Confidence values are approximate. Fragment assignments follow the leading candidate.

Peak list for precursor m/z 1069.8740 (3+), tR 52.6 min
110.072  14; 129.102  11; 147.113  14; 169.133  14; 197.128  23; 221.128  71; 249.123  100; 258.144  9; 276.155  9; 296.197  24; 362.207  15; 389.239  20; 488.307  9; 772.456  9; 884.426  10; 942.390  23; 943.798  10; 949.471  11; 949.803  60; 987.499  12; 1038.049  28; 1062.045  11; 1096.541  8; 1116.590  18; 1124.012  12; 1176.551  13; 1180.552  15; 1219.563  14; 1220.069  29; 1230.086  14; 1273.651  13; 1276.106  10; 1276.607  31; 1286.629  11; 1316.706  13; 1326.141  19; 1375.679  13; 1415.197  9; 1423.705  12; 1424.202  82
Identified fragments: b2 (249.123) | a2 (221.128) | y21++ isotope (1220.069) | PVV internal (296.197) | PV internal (197.128) | y3 (389.239) | y10 (1116.590) | b3 (362.207) | y21++ (1219.563) | y1 (147.113) | PV-CO internal (169.133) | Imm-H (110.072) | y12 (1316.706) | y25++ (1423.705) | y25+++ (949.471) | y1-H2O (129.102) | y22++ (1276.106) | y7 (772.456) | y4 (488.307) | y25-NH3++ (1415.197) | y2 (276.155) | y2-H2O (258.144)
Suggested sequence: TFLPVVLSC(cam)HDEIENHSLSQEGNLVLEK, probability 0.90
PTMs: carbamidomethylation on C9
Elemental formula: C140H223N37O47S
Matched intensity: 54%
Bonds covered: 11 of 27
Precursor neutral mass: 3206.600 Da

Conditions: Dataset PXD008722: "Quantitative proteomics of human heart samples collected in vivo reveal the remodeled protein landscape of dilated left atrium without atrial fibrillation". The sample was sourced from Homo sapiens. Recorded for this sample: material: right atrium biopsy; clinical group: mitral valve regurgitation; fraction: 7. Enzyme used for proteolysis: trypsin. The spectra come from Q Exactive, and fragmentation was by HCD.